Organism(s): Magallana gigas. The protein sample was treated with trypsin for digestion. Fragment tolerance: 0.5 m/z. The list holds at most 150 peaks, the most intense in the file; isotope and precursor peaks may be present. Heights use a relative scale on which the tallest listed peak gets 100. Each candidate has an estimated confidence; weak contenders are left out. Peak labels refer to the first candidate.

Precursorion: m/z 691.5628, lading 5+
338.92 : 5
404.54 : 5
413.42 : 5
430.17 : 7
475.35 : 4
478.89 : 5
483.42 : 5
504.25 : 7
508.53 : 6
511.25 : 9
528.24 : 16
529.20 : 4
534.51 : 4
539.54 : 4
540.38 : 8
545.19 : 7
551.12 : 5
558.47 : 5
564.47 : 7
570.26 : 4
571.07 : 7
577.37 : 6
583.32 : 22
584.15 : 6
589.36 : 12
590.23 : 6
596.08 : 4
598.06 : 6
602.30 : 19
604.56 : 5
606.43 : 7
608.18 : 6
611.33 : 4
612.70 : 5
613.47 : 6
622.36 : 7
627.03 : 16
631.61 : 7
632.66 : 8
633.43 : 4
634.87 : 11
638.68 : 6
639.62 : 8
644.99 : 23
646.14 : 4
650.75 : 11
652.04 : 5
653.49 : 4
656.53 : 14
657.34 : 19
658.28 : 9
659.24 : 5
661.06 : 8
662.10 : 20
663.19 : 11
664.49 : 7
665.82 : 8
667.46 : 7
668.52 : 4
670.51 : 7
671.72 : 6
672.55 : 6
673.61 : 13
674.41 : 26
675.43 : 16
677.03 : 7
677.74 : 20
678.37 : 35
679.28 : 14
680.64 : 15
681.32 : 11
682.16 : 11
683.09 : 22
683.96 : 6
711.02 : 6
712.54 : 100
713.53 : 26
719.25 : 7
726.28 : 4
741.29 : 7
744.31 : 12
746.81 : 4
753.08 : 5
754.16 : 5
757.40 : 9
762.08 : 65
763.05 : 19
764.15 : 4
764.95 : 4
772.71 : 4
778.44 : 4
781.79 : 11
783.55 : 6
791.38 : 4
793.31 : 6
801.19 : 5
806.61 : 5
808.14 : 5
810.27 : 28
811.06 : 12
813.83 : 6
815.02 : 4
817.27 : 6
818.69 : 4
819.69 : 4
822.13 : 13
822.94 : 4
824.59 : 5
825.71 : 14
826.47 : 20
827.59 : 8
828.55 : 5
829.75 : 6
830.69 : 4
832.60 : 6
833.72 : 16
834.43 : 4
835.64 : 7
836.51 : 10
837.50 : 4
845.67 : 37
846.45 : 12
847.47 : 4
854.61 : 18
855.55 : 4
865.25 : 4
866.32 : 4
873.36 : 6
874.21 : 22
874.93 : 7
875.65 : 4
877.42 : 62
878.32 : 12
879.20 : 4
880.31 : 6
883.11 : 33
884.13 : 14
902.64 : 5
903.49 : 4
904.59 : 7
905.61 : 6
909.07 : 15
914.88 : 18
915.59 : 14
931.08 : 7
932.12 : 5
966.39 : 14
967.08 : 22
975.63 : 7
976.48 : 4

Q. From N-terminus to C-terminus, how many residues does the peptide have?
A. The peptide has 33 residues.

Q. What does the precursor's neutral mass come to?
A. The expression (m/z − 1.00728) × 5 evaluates to 3452.778 Da.

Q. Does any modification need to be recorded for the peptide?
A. No reportable modification.

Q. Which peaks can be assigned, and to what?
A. 762.08 [y13++]; 854.61 [y15++]; 883.11 [y16++]; 877.42 [y25+++]; 611.33 [b6]; 810.27 [b16++]; 845.67 [b17++]; 712.54 [b7 or y12++]; 836.51 [b17-H2O++ or y7-NH3]; 874.21 [b18++ or y16-H2O++]; 966.39 [y8 or b20++]

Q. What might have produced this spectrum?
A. KALPNSTIMVHQPSGGAGGQVTDIQIQAEHLQK (prob. 98%)

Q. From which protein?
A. ATP-dependent Clp protease proteolytic subunit (A0A8W8NZ67), residues 136 to 168; the same sequence is also encoded elsewhere (other genes: 1).

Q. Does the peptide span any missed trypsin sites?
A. 1, namely after K1.

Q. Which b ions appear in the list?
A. b6, b16 and b17.